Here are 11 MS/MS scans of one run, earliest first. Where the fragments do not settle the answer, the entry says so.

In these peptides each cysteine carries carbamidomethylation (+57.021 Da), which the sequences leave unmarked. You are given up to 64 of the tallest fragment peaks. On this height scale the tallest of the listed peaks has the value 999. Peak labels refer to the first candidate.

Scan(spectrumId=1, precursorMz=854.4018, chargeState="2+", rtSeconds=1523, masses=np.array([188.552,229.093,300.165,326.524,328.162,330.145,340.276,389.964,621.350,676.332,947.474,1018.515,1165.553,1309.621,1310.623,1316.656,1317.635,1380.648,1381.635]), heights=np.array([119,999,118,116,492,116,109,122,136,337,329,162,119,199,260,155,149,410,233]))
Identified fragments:
b2+	229.093
b3+	328.162
y15+	1380.648
y7+	676.332
y10+	947.474
y14+ iso1	1310.623
y14+	1309.621
y11+	1018.515
y12+	1165.553
a3+	300.165
Candidate sequences:
1) NNVAGSM(ox)AGTLGAAQSDK	90%
Calculated mass: 1706.7894 Da | Protein: probable leucine aminopeptidase 2 (lap2, Q2ULM2) | Position in protein: 169-186 | Termini: one end was not made by the enzyme

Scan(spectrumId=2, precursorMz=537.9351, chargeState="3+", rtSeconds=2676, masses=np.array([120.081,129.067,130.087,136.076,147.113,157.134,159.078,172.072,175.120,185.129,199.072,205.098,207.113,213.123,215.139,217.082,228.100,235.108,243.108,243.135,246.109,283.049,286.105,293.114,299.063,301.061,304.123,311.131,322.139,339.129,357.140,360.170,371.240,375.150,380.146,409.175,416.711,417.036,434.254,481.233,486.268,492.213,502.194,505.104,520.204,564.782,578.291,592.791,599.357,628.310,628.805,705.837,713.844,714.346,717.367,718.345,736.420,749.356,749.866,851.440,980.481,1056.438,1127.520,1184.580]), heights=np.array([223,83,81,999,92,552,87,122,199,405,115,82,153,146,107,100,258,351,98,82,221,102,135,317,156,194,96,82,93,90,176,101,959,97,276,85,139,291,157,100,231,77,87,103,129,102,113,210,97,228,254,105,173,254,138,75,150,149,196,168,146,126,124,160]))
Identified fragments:
y3+	371.240
a2+	157.134
b2+	185.129
y13++ iso1	714.346
y4+	486.268
y11++	628.310
imm. F	120.081
y10++	592.791
y1+	175.120
y13++	713.844
y7+	851.440
y10+	1184.580
y6+	736.420
y14++	749.356
y8+	980.481
internal AGN	243.108
y5+	599.357
Candidate sequences:
1) LAGNAGFEDHLDPVR at M+1	99%
Calculated mass: 1609.7849 Da | Protein: Probable beta-galactosidase B (lacB, Q2U6P1) | Position in protein: 837-851

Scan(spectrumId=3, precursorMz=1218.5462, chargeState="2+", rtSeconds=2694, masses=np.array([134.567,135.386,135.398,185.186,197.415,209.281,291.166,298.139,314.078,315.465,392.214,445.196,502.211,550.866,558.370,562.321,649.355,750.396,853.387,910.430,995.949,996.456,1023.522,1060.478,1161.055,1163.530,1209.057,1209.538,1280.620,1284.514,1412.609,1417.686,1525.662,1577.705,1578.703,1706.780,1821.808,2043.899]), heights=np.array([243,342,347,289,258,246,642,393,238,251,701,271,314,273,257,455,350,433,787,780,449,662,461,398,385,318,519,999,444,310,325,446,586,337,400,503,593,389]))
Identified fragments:
p-NH3++	1209.538
y16++	853.387
y9+	910.430
y4+	392.214
y19++ iso1	996.456
y3+	291.166
b14+	1525.662
p-H2O++	1209.057
y10+	1023.522
y6+	562.321
y19++	995.949
y13+	1417.686
y12+	1280.620
y8+	750.396
y14+ iso1	1578.703
y20++	1060.478
b3-H2O+	298.139
b19+	2043.899
y7+	649.355
y14+	1577.705
b5+	502.211
b12+	1284.514
b4+	445.196
Candidate sequences:
1) DTVEGLDGACHEQICTSGLTSGK at M+1	99%
Calculated mass: 2434.0741 Da | Protein: DNA, SC003 (AO090003000833, Q2UKF1) | Position in protein: 146-168

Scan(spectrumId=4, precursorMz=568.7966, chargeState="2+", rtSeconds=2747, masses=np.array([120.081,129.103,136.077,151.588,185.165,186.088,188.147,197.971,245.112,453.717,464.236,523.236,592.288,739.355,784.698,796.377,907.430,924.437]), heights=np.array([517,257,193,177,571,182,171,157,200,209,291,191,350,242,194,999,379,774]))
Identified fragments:
y8+	796.377
y9+	924.437
a2+	185.165
imm. F	120.081
y6+	592.288
y7+	739.355
y9-H2O++	453.717
internal QG	186.088
Candidate sequences:
1) VLQGFGASMAR	99%
Calculated mass: 1135.5808 Da | Protein: DNA, SC001 (AO090001000406, Q2UND8) | Position in protein: 209-219 | Termini: one end was not made by the enzyme

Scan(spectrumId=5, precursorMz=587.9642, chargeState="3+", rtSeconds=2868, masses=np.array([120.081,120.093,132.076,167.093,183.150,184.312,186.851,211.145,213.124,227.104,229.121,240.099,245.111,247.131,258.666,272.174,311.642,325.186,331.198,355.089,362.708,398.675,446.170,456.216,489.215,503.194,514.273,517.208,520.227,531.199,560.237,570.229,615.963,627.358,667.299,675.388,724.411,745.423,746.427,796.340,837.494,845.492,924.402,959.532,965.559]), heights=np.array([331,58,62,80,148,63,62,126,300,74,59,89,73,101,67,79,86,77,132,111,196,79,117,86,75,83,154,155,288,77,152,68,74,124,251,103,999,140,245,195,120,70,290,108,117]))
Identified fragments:
imm. F	120.081
y4+	514.273
y5+	627.358
y2+	272.174
Candidate sequences:
1) SWQLDASQFALQNPR at M+1	35%

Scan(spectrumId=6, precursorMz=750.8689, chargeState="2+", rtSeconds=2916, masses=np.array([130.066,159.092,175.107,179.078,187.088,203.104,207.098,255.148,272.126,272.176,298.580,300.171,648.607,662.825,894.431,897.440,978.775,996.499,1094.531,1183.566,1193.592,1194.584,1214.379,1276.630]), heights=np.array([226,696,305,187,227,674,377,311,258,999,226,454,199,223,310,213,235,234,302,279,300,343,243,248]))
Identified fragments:
a2+	272.176
imm. W	159.092
internal TT	203.104
b2+	300.171
y2+	207.098
internal TT-CO	175.107
b9+	1094.531
b10+	1193.592
y11-H2O+	1183.566
b11-H2O+	1276.630
Candidate sequences:
1) WLEEQGHTLVTTS	90%
Calculated mass: 1499.7256 Da | Protein: Formate dehydrogenase (AO090701000046, Q2U9F8) | Position in protein: 29-41 | Termini: one end was not made by the enzyme

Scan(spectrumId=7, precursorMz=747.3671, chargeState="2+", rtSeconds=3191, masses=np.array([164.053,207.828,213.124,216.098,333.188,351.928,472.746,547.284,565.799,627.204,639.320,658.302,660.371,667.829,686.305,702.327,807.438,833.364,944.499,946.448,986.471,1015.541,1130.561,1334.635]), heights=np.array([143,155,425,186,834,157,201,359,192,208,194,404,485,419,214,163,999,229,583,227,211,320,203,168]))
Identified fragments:
y7+	807.438
y3+	333.188
y8+	944.499
y6+	660.371
y12++	667.829
y5+	547.284
y9+	1015.541
b8+	833.364
b9+	946.448
y10+	1130.561
y8++	472.746
y11++	639.320
b3+	216.098
y12+	1334.635
Candidate sequences:
1) SAGFDAHFIVDTGR at M+1	99%
Calculated mass: 1491.7106 Da | Protein: Glucanase (AO090038000439, Q2U2I8) | Position in protein: 388-401

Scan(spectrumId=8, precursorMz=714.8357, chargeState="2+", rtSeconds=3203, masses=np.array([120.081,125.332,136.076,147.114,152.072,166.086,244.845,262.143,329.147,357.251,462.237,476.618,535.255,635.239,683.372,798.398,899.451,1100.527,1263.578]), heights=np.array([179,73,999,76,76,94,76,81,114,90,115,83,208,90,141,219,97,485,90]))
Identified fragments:
imm. Y	136.076
b11+	1100.527
b8+	798.398
imm. F	120.081
b7+	683.372
y2+	329.147
b9+	899.451
y1+	166.086
b12+	1263.578
Candidate sequences:
1) KGDAPTIDTSNYF	85%
Calculated mass: 1427.6569 Da | Protein: Crh-like protein (AO090005001090, Q2UQV1) | Position in protein: 78-90 | Termini: one end was not made by the enzyme

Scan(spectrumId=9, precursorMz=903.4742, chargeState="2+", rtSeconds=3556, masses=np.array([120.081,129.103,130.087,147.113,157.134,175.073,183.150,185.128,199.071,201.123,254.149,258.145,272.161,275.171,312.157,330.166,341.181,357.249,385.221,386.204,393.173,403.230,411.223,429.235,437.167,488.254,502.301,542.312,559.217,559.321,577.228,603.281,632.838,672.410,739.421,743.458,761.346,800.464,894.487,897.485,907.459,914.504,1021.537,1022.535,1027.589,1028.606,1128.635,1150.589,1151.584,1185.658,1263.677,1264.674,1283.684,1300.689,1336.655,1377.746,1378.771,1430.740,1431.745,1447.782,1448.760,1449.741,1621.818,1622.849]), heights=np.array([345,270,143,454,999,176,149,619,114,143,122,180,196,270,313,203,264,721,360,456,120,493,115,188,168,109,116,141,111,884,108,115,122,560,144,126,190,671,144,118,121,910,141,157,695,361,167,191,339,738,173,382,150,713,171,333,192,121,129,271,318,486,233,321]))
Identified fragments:
a2+	157.134
y9+	914.504
y5+	559.321
y12+	1185.658
y13+	1300.689
y10+	1027.589
y8+	800.464
b2+	185.128
y6+	672.410
y3+	403.230
y3-NH3+	386.204
y1+	147.113
y3-H2O+	385.221
imm. F	120.081
y1-H2O+	129.103
y2+	275.171
b4-H2O+	341.181
y16+	1621.818
b3+	272.161
b8-H2O+	761.346
y2-NH3+	258.145
internal SS	175.073
internal SSFD	437.167
y11+	1128.635
y1-NH3+	130.087
internal IS	201.123
y14-NH3+ iso1	1431.745
b3-H2O+	254.149
y14-NH3+	1430.740
y9-NH3+	897.485
y4+	502.301
b6-H2O+	603.281
b5-H2O+	488.254
Candidate sequences:
1) AISSFDGTLNGALGVQQK	99%
Calculated mass: 1804.9319 Da | Protein: Cell wall mannoprotein 1 (AO090023000804, Q2UGK8) | Position in protein: 98-115 | Termini: one end was not made by the enzyme

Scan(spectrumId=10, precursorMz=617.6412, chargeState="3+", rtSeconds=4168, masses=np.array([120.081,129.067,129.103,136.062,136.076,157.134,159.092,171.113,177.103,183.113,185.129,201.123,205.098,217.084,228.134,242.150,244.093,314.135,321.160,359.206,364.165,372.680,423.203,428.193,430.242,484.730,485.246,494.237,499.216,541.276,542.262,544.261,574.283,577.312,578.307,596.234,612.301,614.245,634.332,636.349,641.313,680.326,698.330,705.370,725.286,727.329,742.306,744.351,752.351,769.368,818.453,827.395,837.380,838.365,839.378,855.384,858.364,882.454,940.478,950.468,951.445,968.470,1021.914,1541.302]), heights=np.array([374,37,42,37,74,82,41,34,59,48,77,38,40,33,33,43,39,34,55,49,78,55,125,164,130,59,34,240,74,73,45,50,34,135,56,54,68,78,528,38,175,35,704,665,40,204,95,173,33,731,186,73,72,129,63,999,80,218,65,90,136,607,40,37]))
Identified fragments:
b8+	855.384
y7+	769.368
y6+	698.330
y7-CH4SO+	705.370
b9+	968.470
y6-CH4SO+	634.332
imm. F	120.081
y4+	494.237
y8+	882.454
b7+	727.329
y8-CH4SO+	818.453
y5+	641.313
b9-NH3+	951.445
y5-CH4SO+	577.312
y4-CH4SO+	430.242
b8-NH3+	838.365
y3+	423.203
b9-H2O+	950.468
internal IA-CO	157.134
internal PDTNAD	614.245
internal IA	185.129
internal PDTNA	499.216
a8+	827.395
b8-H2O+	837.380
b6+	612.301
a9+	940.478
internal GF-CO	177.103
y5++	321.160
y3-CH4SO+	359.206
internal QI	242.150
internal GF	205.098
internal DQ	244.093
internal AG	129.067
y6-H2O+	680.326
internal PDT	314.135
internal DT	217.084
Candidate sequences:
1) IPDTNADQIIAGFATM(ox)R at M+1	99%
Calculated mass: 1848.9040 Da | Protein: DNA, SC102 (AO090102000546, Q2UA47) | Position in protein: 350-366

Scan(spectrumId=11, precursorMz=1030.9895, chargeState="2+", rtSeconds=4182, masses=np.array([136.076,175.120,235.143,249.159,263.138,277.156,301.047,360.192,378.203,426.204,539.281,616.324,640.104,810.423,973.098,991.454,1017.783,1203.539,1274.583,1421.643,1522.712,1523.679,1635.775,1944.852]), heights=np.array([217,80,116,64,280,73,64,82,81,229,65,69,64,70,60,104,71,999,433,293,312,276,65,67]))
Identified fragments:
y9+	1203.539
y10+	1274.583
y12+	1522.712
y11+	1421.643
b2+	263.138
b3+	426.204
imm. Y	136.076
a2+	235.143
y7+	991.454
internal YLT-H2O	360.192
internal YLT	378.203
y1+	175.120
internal YL	277.156
b4+	539.281
y13+	1635.775
internal YL-CO	249.159
Candidate sequences:
1) YVYLTFAPDNEW(diox)QVQR	80%

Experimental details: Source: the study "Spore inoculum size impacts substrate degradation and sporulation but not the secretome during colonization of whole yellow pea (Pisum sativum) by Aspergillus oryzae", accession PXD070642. Species in the dataset: Lathyrus oleraceus and Aspergillus oryzae RIB40. Aqueous extracts of colonized peas; SDC lysis, TCEP/CAA reduction-alkylation, Lys-C/trypsin digestion, C18 cleanup; nanoLC C18 85 min gradient, Orbitrap Exploris 480 DDA HCD, technical triplicates. The sample: material: aqueous extract of colonized pea; time: 7 days; medium: whole yellow pea (solid-state fermentation). Enzyme: trypsin. MS instrument: Orbitrap Exploris 480.